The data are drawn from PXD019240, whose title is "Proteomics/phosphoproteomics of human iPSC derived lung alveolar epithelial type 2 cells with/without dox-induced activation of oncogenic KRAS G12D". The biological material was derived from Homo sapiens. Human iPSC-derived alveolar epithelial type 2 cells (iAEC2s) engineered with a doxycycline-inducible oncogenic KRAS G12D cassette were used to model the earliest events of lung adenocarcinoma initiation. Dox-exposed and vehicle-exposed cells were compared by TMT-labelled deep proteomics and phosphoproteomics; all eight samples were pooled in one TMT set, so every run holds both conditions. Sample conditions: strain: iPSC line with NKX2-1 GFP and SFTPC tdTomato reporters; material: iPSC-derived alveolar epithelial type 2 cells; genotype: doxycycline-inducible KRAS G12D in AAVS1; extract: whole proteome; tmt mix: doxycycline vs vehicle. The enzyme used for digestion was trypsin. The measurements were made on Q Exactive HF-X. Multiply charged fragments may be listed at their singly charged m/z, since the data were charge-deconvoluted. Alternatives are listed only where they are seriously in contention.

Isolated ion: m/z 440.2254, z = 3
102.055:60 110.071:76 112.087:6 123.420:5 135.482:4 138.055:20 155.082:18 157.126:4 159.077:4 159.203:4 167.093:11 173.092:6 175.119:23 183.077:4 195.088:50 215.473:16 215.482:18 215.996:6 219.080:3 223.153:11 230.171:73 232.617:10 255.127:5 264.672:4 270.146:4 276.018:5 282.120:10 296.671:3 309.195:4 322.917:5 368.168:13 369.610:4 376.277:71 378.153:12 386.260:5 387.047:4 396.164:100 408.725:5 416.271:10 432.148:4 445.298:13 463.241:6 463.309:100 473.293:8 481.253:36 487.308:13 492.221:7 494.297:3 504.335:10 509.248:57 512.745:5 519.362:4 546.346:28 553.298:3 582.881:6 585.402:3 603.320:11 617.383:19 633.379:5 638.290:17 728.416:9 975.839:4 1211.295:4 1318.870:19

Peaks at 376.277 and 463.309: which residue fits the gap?
It works out to 87.032, which fits serine (S) (residue mass 87.032).

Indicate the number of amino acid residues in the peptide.
Its length is 10 residues.

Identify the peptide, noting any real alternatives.
1) HGSNIEAM[Oxidation]SK[TMT6plex] (confidence 0.99)

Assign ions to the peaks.
y1 376.277 | y2 463.309 | b2 195.088 | b3 282.120 | b4 396.164 | b5 509.248 | b5++ 255.127 | b6 638.290 | y2-H2O 445.298 | y2-H2O++ 223.153 | y3-CH4SO 546.346 | y3-H2O++ 296.671 | y4-CH4SO 617.383 | b4-H2O 378.153 | b5-NH3 492.221 | a2 167.093 | a4 368.168 | a5 481.253 | int AM[Oxidation] 219.080 | E immonium 102.055 | H immonium 110.071 | cleaved tag 230.171